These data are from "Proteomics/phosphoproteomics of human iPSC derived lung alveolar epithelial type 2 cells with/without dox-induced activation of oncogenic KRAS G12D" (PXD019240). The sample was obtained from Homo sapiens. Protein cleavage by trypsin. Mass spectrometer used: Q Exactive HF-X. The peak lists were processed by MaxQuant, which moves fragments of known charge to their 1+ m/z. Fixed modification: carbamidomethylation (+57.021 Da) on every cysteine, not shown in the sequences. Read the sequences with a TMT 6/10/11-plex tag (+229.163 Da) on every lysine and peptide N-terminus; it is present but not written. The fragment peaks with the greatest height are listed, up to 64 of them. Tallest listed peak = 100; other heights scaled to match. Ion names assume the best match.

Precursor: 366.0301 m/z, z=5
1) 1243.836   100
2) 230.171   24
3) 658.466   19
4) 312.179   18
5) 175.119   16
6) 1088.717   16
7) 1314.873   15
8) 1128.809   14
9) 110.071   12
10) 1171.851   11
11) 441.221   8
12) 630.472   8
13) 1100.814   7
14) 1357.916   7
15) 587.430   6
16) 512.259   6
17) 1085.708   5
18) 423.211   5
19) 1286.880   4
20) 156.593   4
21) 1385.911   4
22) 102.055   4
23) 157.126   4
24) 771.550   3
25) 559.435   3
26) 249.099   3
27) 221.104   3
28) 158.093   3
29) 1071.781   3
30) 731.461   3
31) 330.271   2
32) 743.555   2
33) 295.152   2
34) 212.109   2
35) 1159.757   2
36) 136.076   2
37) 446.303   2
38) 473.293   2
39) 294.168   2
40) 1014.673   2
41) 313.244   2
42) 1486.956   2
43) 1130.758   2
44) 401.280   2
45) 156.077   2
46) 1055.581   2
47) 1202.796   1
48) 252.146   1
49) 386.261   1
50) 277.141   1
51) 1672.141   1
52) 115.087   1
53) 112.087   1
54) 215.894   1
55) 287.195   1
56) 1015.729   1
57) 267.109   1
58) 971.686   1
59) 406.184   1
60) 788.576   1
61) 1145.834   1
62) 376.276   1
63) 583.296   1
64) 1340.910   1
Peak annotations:
imm. E	102.055
imm. H	110.071
imm. R-NH3	112.087
y2++	156.593
y1-NH3	158.093
y1	175.119
y3-H2O++	212.109
whole tag	230.171
internal EH-H2O	249.099
internal EH	267.109
y2-H2O	294.168
y2-NH3	295.152
y2	312.179
y3-H2O	423.211
y3	441.221
internal KD	473.293
y4	512.259
a1	559.435
y5	583.296
b1	587.430
a2	630.472
b2	658.466
a3	743.555
b3	771.550
y7	1055.581
a4	1100.814
b4	1128.809
b5	1243.836
a6	1286.880
b6	1314.873
a7	1357.916
b7	1385.911
Suggested sequence: KALKDAAEHR
Conf.: 99%
Theoretical neutral mass: 1825.1143 Da | Mass error: -0.1 ppm | Backbone bonds with an ion: 9 of 9 | Protein match: Small ribosomal subunit protein mS26 (MRPS26, Q9BYN8) | Protein's organism: Homo sapiens | Observed mass: 1825.114 Da | Order not fixed by the main ion series: none